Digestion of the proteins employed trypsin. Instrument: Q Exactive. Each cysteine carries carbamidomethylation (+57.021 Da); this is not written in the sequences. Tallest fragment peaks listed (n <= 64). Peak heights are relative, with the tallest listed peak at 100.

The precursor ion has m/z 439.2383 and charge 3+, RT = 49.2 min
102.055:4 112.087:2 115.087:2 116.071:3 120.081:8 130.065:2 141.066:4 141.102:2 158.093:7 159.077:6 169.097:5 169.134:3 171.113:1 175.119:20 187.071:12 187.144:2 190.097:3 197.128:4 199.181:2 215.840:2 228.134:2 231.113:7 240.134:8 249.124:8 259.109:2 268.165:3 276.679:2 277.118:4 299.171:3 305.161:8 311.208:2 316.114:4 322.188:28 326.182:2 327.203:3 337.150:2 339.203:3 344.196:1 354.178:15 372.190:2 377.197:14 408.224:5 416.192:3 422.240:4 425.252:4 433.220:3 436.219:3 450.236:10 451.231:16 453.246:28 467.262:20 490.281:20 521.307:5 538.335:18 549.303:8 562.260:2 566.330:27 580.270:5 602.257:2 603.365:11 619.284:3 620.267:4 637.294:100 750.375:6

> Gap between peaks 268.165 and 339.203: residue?
The spacing comes out at 71.038. That corresponds to alanine (A), residue mass 71.037.

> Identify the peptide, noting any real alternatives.
VPAANLIGEEFR (prob. 99%)

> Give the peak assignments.
102.055	Imm-E
112.087	Imm-R-17
120.081	Imm-F
141.102	PA-28 internal
158.093	y1-17
159.077	GE-28 internal
169.097	PA internal
169.134	a2
171.113	IG internal
175.119	y1
187.071	GE internal
197.128	b2
228.134	NL internal
240.134	PAA internal
249.124	EF-28 internal
259.109	EF-18 internal
268.165	b3
277.118	EF internal
299.171	ANL internal
305.161	y2-17
311.208	a4
316.114	GEE internal
322.188	y2
339.203	b4
354.178	PAAN internal
425.252	a5
433.220	y3-18
436.219	b5-17
451.231	y3
453.246	b5
467.262	PAANL internal
538.335	a6
549.303	b6-17
562.260	y4-18
566.330	b6
580.270	y4
619.284	y5-18
620.267	y5-17
637.294	y5
750.375	y6

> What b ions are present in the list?
b2, b3, b4, b5 and b6.

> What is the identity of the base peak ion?
The ion y5 gives the peak at m/z 637.294; it corresponds to the last 5 residues (GEEFR), charge 1+.

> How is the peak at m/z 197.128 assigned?
The peak at m/z 197.128 belongs to b2, i.e. the first 2 residues (VP), charge 1+.